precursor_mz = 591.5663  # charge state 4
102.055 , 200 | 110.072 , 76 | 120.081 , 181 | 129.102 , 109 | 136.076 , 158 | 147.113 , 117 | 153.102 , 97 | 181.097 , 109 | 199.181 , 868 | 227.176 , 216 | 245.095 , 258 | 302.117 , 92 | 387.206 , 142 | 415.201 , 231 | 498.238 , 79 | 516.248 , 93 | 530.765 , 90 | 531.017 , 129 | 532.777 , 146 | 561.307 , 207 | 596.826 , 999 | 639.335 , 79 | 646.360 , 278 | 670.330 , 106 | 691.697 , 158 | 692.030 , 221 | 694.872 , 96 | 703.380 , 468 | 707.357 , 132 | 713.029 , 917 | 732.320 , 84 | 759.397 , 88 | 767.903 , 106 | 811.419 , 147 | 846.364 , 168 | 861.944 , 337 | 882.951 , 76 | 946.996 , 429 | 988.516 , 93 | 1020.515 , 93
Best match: LIPM(+15.99)GITSENVAERFGISREK, confident, 99%
PTMs: oxidation on M4 | Elemental formula: C102H171N29O33S | Monoisotopic mass: 2362.2315 Da | Error: +1.9 ppm | Precursor neutral mass: 2362.236 Da | Residues the ladder does not order: G5-I6, E13-E20
Peak identities: y1 +K 147.113, y9 2+ 561.307, y10 2+ +A 596.826, y11 2+ +V 646.360, y12 2+ +N 703.380, y13 2+ +E 767.903, y14 2+ +S 811.419, y15 2+ +T 861.944, y17 2+ +GI 946.996, y18 2+ +M(+15.99) 1020.515, y19 3+ +P 713.029, b2 +LI 227.176, y1-H2O 129.102, y12-NH3 2+ 694.872, y18-CH4SO 2+ 988.516, a2 199.181, int PM(+15.99) 245.095, int PM(+15.99)G 302.117, int IPM(+15.99)G 415.201, int PM(+15.99)GIT 516.248, imm. E 102.055, imm. F 120.081

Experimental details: Species: Homo sapiens. Fragmentation: HCD.